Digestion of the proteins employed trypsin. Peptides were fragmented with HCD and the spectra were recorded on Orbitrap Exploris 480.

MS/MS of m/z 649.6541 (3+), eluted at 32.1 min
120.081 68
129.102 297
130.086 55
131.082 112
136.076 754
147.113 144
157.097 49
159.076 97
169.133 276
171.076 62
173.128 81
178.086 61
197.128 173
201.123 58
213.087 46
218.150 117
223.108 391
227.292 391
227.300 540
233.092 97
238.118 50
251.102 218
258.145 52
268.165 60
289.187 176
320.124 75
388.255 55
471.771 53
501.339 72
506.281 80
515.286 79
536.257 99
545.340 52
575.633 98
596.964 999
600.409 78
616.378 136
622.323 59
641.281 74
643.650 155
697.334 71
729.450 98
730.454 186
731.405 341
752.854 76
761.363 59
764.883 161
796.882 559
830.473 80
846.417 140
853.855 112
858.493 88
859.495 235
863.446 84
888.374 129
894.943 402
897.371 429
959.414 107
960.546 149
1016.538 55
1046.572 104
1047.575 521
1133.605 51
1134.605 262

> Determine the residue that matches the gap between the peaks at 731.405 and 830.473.
The spacing comes out at 99.068. That corresponds to valine (V), residue mass 99.068.

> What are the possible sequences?
GTPVAQM(ox)TEDAVDAERLK
Match probability: 0.99

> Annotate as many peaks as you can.
y1 147.11
y4 545.34
y5 616.38
y6 731.41
y7 830.47
y9 1016.54
y12^2+ 697.33
y13^2+ 761.36
y14^2+ 796.88
y15^2+ 846.42
y16^2+ 894.94
y16^3+ 596.96
b2 159.08
y1-18 129.10
y1-17 130.09
y13-17^2+ 752.85
y14-64^2+ 764.88
b3-18 238.12
a2 131.08
parent-18^3+ 643.65
int(PVA) 268.17